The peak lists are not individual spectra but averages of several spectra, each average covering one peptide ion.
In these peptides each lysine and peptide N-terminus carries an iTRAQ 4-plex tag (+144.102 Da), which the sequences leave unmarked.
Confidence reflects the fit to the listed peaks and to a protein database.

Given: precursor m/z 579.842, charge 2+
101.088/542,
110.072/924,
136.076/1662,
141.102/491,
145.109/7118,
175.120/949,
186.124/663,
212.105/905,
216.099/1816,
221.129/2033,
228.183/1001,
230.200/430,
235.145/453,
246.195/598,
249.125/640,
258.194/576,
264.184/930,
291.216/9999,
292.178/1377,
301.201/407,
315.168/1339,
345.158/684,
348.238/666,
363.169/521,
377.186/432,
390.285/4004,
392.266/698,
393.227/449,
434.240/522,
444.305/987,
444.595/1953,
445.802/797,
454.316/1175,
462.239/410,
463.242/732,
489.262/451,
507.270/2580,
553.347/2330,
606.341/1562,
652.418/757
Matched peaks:
m/z 291.22: y1
m/z 390.29: y2
m/z 553.35: y3
m/z 652.42: y4
m/z 292.18: b1
m/z 393.23: b2
m/z 507.27: b3
m/z 606.34: b4
m/z 489.26: b3-18
m/z 264.18: a1
m/z 216.10: int. TN
m/z 315.17: int. TNV
m/z 377.19: int. NVY
m/z 136.08: Y immonium
m/z 145.11: whole tag
Candidate peptides: {"FTNVYVK": "99%"}
Modified residues: only the fixed ones
Chemical formula: C50[13C]6H87N11[15N]2O13
Share of listed intensity explained: 65%
Bond coverage: 6 of 6
Order not shown by the fragments: none

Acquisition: Sampled organism(s): Arabidopsis thaliana. Ion dissociation was performed by HCD.